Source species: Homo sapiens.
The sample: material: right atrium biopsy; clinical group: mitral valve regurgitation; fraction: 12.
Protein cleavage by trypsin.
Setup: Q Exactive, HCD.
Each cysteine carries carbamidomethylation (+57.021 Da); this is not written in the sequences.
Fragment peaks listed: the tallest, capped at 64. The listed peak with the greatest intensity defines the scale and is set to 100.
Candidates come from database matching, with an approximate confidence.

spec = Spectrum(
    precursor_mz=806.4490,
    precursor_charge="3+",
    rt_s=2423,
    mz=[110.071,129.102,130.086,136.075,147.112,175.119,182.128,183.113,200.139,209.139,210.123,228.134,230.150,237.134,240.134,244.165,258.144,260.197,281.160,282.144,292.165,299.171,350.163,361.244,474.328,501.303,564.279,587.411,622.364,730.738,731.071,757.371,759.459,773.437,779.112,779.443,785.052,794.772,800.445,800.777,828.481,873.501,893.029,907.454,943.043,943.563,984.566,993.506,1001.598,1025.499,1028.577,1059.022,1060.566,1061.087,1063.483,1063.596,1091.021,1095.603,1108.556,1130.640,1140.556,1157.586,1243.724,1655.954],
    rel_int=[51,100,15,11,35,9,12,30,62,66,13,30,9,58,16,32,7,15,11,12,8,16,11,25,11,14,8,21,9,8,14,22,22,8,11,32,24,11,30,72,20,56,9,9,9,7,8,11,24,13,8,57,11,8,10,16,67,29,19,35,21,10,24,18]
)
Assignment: QVASM[+15.9949]TKPTTIIEKNGDILTLK
Confidence: near certain
Not ruled out: none
Mods: oxidation on M5
Calculated monoisotopic mass: 2416.3247 Da
Cleavages seen: 13 of 21
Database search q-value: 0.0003
Protein: Fatty acid-binding protein, heart (FABP3, P05413)
Protein positions: 32-53
Organism: Homo sapiens
Precursor neutral mass: 2416.325 Da
Fragment annotation:
- 129.102: y1-H2O+
- 130.086: y1-NH3+
- 147.112: y1+
- 200.139: a2+
- 210.123: b2-H2O+
- 228.134: b2+
- 230.150: int. TK
- 240.134: int. EK-H2O
- 258.144: int. EK
- 260.197: y2+
- 281.160: b3-H2O+
- 282.144: b3-NH3+
- 299.171: b3+
- 361.244: y3+
- 474.328: y4+
- 501.303: y9++
- 587.411: y5+
- 622.364: y11++
- 730.738: y20+++
- 731.071: y20+++ isotope
- 759.459: y7+
- 800.445: precursor-H2O+++
- 800.777: precursor-NH3+++
- 828.481: y15++
- 873.501: y8+
- 907.454: b17-NH3++
- 984.566: y9-NH3+
- 1001.598: y9+
- 1095.603: y20++
- 1130.640: y10+
- 1157.586: b11-NH3+
- 1243.724: y11+
- 1655.954: y15+